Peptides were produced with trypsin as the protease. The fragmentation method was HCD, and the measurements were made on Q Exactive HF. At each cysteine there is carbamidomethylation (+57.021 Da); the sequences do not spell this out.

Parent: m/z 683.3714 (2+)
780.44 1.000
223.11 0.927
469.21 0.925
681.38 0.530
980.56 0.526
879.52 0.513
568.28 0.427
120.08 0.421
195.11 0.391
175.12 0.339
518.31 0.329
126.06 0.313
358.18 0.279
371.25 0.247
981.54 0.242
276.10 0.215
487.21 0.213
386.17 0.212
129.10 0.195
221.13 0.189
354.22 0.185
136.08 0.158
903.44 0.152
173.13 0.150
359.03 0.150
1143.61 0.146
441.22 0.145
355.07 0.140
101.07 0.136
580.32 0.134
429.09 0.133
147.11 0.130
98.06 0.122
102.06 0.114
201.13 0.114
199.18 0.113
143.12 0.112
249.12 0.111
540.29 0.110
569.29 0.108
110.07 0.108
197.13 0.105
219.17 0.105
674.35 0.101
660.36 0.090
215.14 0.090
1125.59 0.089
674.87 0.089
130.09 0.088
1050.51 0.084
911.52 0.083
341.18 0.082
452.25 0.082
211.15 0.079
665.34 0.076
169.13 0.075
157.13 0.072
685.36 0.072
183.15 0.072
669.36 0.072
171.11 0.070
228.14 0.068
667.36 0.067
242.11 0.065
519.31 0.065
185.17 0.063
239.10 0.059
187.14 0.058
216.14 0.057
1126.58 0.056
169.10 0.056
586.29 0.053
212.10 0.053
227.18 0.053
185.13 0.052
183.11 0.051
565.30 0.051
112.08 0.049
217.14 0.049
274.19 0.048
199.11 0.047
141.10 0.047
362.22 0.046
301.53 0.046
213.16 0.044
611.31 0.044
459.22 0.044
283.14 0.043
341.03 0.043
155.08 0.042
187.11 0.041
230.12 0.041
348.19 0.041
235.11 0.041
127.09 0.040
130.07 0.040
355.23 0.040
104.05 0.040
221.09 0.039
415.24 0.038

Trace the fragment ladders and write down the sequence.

At charge 2+, a precursor m/z of 683.3714 gives a neutral mass of 1364.728 Da.

y ions read from the C-terminal end; the starting point is water plus a proton (19.018):
y1 175.12: +156.10 = R
y2 274.19: +99.07 = V
y3 371.25: +97.06 = P
y4 518.31: +147.06 = F
y5 681.38: +163.07 = Y
y6 780.44: +99.06 = V
y7 879.52: +99.08 = V
y8 980.56: +101.04 = T
y9 1143.61: +163.05 = Y
Subtracting the last y ion from MH+: 222.13 = a gap, left open

From a start of one proton (1.007), the b ions read from the N-terminal end:
b1 126.06: +125.05 = P with the terminal +27.99
b2 223.11: +97.05 = P
b3 386.17: +163.06 = Y
b4 487.21: +101.04 = T
b5 586.29: +99.08 = V
b6 685.36: +99.07 = V

(fo)-PPYTVVYFPVR matches; calculated mass 1364.713 Da.

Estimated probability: 85%
Peak annotations: 175.12 y1, 274.19 y2, 371.25 y3, 518.31 y4, 681.38 y5, 341.18 y5^2, 780.44 y6, 879.52 y7, 980.56 y8, 1143.61 y9, 126.06 b1, 223.11 b2, 386.17 b3, 487.21 b4, 586.29 b5, 685.36 b6, 354.22 y3-NH3, 1125.59 y9-H2O, 1126.58 y9-NH3, 469.21 b4-H2O, 568.28 b5-H2O, 98.06 a1, 195.11 a2, 358.18 a3, 674.35 precursor-H2O^2, 169.13 int PV-CO, 173.13 int TV-CO, 183.11 int TV-H2O, 197.13 int PV, 201.13 int TV, 120.08 immonium F, 136.08 immonium Y